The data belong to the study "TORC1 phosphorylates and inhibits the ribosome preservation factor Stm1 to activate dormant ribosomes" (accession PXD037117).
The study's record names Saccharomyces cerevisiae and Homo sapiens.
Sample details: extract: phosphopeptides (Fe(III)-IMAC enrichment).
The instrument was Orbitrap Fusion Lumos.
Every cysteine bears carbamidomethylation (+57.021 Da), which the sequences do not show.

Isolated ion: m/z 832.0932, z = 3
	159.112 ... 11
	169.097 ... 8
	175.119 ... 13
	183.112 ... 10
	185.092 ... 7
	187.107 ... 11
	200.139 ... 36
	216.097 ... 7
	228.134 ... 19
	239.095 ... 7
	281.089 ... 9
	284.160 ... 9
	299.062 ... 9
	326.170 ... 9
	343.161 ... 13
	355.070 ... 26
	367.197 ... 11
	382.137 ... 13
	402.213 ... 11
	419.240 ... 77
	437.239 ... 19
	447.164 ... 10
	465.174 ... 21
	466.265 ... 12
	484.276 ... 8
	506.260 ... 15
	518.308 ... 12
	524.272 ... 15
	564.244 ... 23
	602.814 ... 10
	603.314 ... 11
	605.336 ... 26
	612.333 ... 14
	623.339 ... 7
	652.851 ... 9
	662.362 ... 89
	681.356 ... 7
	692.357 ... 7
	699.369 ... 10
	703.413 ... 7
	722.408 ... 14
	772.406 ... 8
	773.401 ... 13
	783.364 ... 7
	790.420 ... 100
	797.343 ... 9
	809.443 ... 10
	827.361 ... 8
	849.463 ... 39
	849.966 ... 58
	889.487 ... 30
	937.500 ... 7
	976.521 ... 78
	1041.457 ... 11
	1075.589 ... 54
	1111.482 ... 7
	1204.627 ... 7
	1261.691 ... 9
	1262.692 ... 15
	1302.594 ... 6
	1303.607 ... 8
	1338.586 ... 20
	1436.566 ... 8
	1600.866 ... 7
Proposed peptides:
- S(+79.97)LTTVQSPPLESVVSVQGSVPFR (90%)
- SLT(+79.97)TVQSPPLESVVSVQGSVPFR (5%)
Formula: C107H177N28O38P
Bond coverage: 14 of 22
Assignments, assuming the first:
	159.112 ... 11 = internal-SV-CO
	169.097 ... 8 = internal-SV-H2O
	175.119 ... 13 = y1
	183.112 ... 10 = b2-H3PO4
	185.092 ... 7 = internal-SP
	187.107 ... 11 = internal-SV
	200.139 ... 36 = internal-VQ-CO
	216.097 ... 7 = internal-QS
	228.134 ... 19 = internal-VQ
	239.095 ... 7 = unknown
	281.089 ... 9 = b2
	284.160 ... 9 = b3-H3PO4
	299.062 ... 9 = unknown
	326.170 ... 9 = unknown
	343.161 ... 13 = unknown
	355.070 ... 26 = unknown
	367.197 ... 11 = unknown
	382.137 ... 13 = b3
	402.213 ... 11 = y3-NH3
	419.240 ... 77 = y3
	437.239 ... 19 = internal-PPLE
	447.164 ... 10 = unknown
	465.174 ... 21 = b4-H2O
	466.265 ... 12 = unknown
	484.276 ... 8 = b5-H3PO4
	506.260 ... 15 = unknown
	518.308 ... 12 = y4
	524.272 ... 15 = internal-PPLES
	564.244 ... 23 = b5-H2O
	602.814 ... 10 = unknown
	603.314 ... 11 = unknown
	605.336 ... 26 = y5
	612.333 ... 14 = b6-H3PO4
	623.339 ... 7 = internal-PPLESV
	652.851 ... 9 = unknown
	662.362 ... 89 = y6
	681.356 ... 7 = unknown
	692.357 ... 7 = unknown
	699.369 ... 10 = b7-H3PO4
	703.413 ... 7 = unknown
	722.408 ... 14 = unknown
	772.406 ... 8 = y7-H2O
	773.401 ... 13 = y7-NH3
	783.364 ... 7 = unknown
	790.420 ... 100 = y7
	797.343 ... 9 = b7
	809.443 ... 10 = unknown
	827.361 ... 8 = unknown
	849.463 ... 39 = y16++
	849.966 ... 58 = y16++ iso1
	889.487 ... 30 = y8
	937.500 ... 7 = unknown
	976.521 ... 78 = y9
	1041.457 ... 11 = unknown
	1075.589 ... 54 = y10
	1111.482 ... 7 = unknown
	1204.627 ... 7 = unknown
	1261.691 ... 9 = y12
	1262.692 ... 15 = unknown
	1302.594 ... 6 = b12-H2O
	1303.607 ... 8 = b12-H2O iso1
	1338.586 ... 20 = unknown
	1436.566 ... 8 = unknown
	1600.866 ... 7 = y15